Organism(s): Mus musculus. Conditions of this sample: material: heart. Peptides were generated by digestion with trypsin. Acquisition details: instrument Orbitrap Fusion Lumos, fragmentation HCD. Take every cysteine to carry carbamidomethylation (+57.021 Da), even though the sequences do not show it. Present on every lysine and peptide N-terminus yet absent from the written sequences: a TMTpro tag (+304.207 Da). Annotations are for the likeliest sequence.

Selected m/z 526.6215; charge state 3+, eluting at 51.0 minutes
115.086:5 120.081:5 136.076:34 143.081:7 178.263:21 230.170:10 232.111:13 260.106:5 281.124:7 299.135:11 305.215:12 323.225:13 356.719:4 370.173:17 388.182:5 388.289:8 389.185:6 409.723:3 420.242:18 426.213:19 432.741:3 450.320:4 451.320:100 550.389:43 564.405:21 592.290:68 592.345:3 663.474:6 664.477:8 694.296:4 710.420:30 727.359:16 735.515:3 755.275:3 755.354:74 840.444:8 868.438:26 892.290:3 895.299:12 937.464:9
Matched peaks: 136.076 [Imm-Y], 232.111 [int. CV-CO], 260.106 [int. CV], 305.215 [whole tag], 420.242 [b1], 451.320 [y1], 550.389 [y2], 592.290 [b3], 710.420 [y3], 727.359 [a4], 755.354 [b4], 840.444 [a5], 868.438 [b5]
Sequence: N(+0.98)GDYLCVK
Certainty: very high
Also possible: -
Share of listed intensity explained: 67%
Bond coverage: 6 of 7
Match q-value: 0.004
From protein: Eukaryotic translation initiation factor 3 subunit B (Eif3b, Q8JZQ9)
Protein positions: 511-518
Species: Mus musculus
Measured neutral mass: 1576.843 Da
Order taken from the database: G2-D3